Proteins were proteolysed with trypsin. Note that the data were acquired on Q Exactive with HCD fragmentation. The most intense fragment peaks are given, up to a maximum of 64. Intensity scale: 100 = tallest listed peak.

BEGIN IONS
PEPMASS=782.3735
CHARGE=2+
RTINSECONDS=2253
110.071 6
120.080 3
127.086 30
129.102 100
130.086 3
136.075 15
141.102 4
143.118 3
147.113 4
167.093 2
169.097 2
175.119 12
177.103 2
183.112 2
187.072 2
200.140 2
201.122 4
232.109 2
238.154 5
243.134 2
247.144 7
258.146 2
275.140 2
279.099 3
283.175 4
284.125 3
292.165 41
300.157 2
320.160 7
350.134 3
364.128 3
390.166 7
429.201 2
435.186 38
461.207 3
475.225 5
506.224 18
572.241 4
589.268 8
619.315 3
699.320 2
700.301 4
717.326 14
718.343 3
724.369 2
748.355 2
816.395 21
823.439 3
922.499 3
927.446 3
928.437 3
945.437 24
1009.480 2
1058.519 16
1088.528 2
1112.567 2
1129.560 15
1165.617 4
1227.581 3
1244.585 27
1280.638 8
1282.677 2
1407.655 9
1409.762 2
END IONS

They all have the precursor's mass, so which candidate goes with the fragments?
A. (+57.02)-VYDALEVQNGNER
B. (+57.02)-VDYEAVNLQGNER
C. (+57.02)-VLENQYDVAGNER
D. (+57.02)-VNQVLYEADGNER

(+57.02)-VYDALEVQNGNER, candidate A. How many b and y ions does each candidate match? 14 for A, 5 for B, 3 for C and 3 for D.

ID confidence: very likely
Peak assignments: 175.119 [y1]; 475.225 [y4]; 589.268 [y5]; 717.326 [y6]; 816.395 [y7]; 945.437 [y8]; 1058.519 [y9]; 1129.560 [y10]; 1244.585 [y11]; 1407.655 [y12]; 320.160 [b2]; 435.186 [b3]; 506.224 [b4]; 748.355 [b6]; 572.241 [y5-NH3]; 699.320 [y6-H2O]; 700.301 [y6-NH3]; 129.102 [a1]; 292.165 [a2]; 187.072 [internal DA]; 243.134 [internal LE]; 279.099 [internal YD]; 300.157 [internal DAL]; 350.134 [internal YDA]; 136.075 [imm Y]